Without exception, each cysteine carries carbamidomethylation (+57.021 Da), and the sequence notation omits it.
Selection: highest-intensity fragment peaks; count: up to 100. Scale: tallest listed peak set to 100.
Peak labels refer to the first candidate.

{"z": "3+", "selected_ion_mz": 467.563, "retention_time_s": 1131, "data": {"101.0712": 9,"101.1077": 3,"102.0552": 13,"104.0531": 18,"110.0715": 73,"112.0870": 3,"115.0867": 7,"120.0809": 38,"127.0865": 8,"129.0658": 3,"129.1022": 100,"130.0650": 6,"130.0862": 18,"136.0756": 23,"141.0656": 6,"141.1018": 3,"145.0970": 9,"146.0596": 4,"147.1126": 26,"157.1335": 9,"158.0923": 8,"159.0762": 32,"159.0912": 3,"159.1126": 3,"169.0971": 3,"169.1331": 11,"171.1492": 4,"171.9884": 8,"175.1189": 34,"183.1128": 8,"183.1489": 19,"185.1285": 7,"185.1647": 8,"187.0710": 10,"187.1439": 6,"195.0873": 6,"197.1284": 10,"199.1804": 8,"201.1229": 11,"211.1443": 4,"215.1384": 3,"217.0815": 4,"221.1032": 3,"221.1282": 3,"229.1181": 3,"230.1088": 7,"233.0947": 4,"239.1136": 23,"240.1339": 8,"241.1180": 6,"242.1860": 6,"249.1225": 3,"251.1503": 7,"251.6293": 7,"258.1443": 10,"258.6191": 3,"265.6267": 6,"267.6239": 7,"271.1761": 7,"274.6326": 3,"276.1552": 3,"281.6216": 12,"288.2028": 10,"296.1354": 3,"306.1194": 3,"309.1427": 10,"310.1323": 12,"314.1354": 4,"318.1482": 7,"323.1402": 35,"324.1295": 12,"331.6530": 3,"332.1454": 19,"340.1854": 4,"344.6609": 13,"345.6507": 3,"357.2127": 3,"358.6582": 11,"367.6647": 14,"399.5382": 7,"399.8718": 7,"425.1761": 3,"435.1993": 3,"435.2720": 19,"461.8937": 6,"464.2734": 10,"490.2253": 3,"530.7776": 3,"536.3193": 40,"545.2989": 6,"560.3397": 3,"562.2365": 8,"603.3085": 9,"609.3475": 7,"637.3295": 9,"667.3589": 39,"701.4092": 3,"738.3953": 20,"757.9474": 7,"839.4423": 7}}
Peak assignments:
175.1189  y1 +R
288.2028  y2 +L
435.2720  y3 +F
536.3193  y4 +T
667.3589  y5 +M
738.3953  y6 +A
839.4423  y7 +T
187.0710  b2 +DA
324.1295  b3 +H
425.1761  b4 +T
562.2365  b5 +H
281.6216  b5++
332.1454  b6++ +T
367.6647  b7++ +A
158.0923  y1-NH3
271.1761  y2-NH3
306.1194  b3-H2O
323.1402  b6-H2O++
358.6582  b7-H2O++
159.0762  a2
296.1354  a3
221.1032  int. HT-H2O
221.1282  int. TF-CO
233.0947  int. MT
239.1136  int. HT
249.1225  int. TF
104.0531  immonium M
110.0715  immonium H
112.0870  immonium R-NH3
120.0809  immonium F
Top candidate: DAHTHTAMTFLR
Probability correct: 0.99
Elemental formula: C60H93N19O18S
Cleavages seen: 10 of 11
Source protein: 5-methylthioadenosine/S-adenosylhomocysteine deaminase (mtaD, C7G837)
Precursor neutral mass: 1399.667 Da

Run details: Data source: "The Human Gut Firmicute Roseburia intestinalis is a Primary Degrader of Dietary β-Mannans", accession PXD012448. Source species: Roseburia intestinalis L1-82. The sample: strain: L1-82; genome: PRJNA30005; medium: YCFA with 0.5% glucose; time: mid-exponential phase. Digestion: trypsin. How were the spectra acquired? On Q Exactive, using HCD.